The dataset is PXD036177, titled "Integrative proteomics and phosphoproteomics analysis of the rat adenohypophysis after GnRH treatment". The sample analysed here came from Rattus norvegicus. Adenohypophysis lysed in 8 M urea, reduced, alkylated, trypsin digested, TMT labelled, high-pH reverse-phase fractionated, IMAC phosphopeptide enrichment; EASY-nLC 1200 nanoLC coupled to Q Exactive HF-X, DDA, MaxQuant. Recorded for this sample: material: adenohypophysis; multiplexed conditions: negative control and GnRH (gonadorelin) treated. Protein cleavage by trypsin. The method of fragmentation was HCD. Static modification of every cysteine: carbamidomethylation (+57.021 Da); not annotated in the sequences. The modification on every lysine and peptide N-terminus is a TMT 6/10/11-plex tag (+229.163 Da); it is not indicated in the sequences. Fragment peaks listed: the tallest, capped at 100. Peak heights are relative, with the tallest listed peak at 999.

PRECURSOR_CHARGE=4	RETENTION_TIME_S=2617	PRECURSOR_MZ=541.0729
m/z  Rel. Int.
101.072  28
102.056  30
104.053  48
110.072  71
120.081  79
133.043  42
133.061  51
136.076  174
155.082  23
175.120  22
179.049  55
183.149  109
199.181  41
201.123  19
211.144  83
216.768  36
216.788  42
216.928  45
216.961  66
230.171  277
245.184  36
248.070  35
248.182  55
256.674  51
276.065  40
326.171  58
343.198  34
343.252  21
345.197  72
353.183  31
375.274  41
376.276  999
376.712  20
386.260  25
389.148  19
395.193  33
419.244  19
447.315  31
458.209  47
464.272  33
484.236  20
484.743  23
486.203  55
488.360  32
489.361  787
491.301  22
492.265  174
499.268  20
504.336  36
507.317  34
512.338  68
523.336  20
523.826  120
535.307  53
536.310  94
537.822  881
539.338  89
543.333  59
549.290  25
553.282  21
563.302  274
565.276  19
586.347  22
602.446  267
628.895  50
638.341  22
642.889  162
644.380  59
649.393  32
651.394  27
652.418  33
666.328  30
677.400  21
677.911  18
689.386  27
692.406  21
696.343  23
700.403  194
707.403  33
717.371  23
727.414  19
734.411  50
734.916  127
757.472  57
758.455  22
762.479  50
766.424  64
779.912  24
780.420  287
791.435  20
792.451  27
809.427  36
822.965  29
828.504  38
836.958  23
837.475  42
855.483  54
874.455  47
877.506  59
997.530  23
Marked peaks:
376.276: y(1) +K
489.361: y(2) +I
245.184: y(2) 2+
602.446: y(3) +I
762.479: y(4) +C
877.506: y(5) +N[Deamidated]
345.197: b(1) +D
492.265: b(2) +F
563.302: b(3) +A
717.371: b(5) +PG
537.822: b(6) 2+ +K
586.347: b(7) 2+ +P
642.889: b(8) 2+ +L
700.403: b(9) 2+ +N[Deamidated]
780.420: b(10) 2+ +C
836.958: b(11) 2+ +I
464.272: a(2)
535.307: a(3)
689.386: a(5)
155.082: int PG
183.149: int PL-CO
211.144: int PL
248.070: int N[Deamidated]C-CO
276.065: int N[Deamidated]C
326.171: int PLN[Deamidated]
389.148: int LN[Deamidated]C
486.203: int PLN[Deamidated]C
512.338: int PGK
120.081: imm F
133.043: imm C(cam)
230.171: cleaved tag
Likeliest peptide: DFAPGKPLN[Deamidated]CIIK
Est. probability: 99%
Mods: deamidation on N9 | Molecular formula: C91[13C]12H168N19[15N]3O25S | Theoretical neutral mass: 2160.2585 Da | Matched intensity: 65% | Bond coverage: 11 of 12 | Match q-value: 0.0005 | Protein match: Aconitate hydratase, mitochondrial (Aco2, Q9ER34) | Protein's organism: Rattus norvegicus